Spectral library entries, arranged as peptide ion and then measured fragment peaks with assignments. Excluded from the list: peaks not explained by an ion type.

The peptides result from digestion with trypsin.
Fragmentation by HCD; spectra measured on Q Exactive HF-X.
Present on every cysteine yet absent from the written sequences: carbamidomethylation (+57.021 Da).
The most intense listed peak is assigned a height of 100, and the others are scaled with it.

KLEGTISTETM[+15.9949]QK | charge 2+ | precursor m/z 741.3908
[
101.11	9% a1
129.10	89% y1-H2O
147.11	14% y1
224.18	5% b2-H2O
242.19	14% b2
258.15	7% y2-NH3
275.17	6% y2
371.23	18% b3
401.21	5% int LEGT
422.21	8% y3
428.26	5% b4
523.26	14% y4
529.31	8% b5
624.38	5% b6-H2O
642.39	9% b6
709.39	100% parent-CH4SO^2
732.38	26% parent-H2O^2
732.87	25% parent-NH3^2
753.36	9% y6
776.39	11% y7-CH4SO
840.39	30% y7
953.47	12% y8
959.51	8% b9
990.53	5% y9-CH4SO
1047.54	8% y10-CH4SO
1054.52	6% y9
1060.57	6% b10
1111.54	21% y10
1176.59	13% y11-CH4SO
1222.59	5% y11-H2O
1240.59	27% y11
1289.67	8% y12-CH4SO
1353.67	14% y12
]
Estimated confidence: confident, 99%

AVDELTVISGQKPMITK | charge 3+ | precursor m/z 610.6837
[
129.10	48% y1-H2O
130.09	26% y1-NH3
143.12	100% a2
147.11	48% y1
171.12	39% b2
258.15	27% a3
286.14	46% b3
492.29	15% y4
651.88	18% y12^2
699.42	22% y13-H2O^2
830.47	22% y15^2
989.56	24% y9
1102.64	21% y10
]
Estimated confidence: confident, 98%